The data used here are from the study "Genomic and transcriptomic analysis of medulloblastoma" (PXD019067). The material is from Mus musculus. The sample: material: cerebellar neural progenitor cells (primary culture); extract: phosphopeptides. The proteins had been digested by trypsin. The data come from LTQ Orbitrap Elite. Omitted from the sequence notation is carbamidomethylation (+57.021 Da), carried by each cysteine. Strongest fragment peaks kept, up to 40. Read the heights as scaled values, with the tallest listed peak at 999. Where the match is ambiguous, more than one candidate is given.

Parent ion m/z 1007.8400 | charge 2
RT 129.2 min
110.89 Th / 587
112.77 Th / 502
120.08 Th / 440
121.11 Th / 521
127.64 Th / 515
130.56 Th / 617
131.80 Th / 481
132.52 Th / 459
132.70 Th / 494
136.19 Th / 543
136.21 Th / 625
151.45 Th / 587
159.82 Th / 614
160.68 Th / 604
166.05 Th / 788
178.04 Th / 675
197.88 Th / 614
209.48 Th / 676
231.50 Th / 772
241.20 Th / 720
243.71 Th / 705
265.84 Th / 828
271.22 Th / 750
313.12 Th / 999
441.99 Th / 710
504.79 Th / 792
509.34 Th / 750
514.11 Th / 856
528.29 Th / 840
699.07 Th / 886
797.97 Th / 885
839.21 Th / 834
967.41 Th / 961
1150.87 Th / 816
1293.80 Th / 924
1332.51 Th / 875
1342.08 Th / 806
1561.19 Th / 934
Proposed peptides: {"VENMSSNQDGNDS[Phospho]DEFM[Oxidation]": "very low", "VENMSS[Phospho]NQDGNDSDEFM[Oxidation]": "very low", "VENMS[Phospho]SNQDGNDSDEFM[Oxidation]": "very low"}
These differ only in where the modification sits.
Measured neutral mass: 2013.665 Da
Assignments (best match): 120.08 -> F immonium | 166.05 -> y1 | 313.12 -> y2 | 839.21 -> y6